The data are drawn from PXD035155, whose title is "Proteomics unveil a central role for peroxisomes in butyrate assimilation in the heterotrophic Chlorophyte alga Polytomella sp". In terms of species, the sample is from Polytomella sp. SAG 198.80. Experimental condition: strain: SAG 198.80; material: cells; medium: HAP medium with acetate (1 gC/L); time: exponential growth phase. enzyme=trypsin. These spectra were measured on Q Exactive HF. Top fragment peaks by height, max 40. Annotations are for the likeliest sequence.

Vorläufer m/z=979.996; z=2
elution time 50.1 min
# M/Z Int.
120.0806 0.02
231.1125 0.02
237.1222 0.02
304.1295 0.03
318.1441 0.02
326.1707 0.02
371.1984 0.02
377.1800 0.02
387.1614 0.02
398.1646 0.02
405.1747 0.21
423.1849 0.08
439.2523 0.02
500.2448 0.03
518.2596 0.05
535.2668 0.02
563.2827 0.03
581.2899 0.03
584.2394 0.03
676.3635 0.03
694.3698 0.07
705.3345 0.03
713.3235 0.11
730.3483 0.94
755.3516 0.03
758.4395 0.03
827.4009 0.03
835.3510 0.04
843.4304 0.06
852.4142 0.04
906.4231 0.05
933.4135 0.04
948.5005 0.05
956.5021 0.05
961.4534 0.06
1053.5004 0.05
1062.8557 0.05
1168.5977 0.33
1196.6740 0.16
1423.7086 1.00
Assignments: 730.3483 = y6, 843.4304 = y7 +I, 956.5021 = y8 +L, 1168.5977 = y10 +PD, 1423.7086 = y13 +PSA, 423.1849 = b4, 713.3235 = y6-NH3, 304.1295 = b3-H2O, 405.1747 = b4-H2O, 518.2596 = b5-H2O, 326.1707 = PDL internal, 398.1646 = PNGE internal, 439.2523 = PDLI internal, 581.2899 = PSAPDL internal, 584.2394 = PNGEW internal, 120.0806 = immonium F
Leading candidate: SSFTIPSAPDLIPNGEWK (prob. 90%)
PTMs: none
Calculated mass: 1957.9785 Da
Intensity explained: 76%
Bond coverage: 6 of 17
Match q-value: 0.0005
Source protein: Arginine biosynthesis protein (A6XGV4)
Measured neutral mass: 1957.977 Da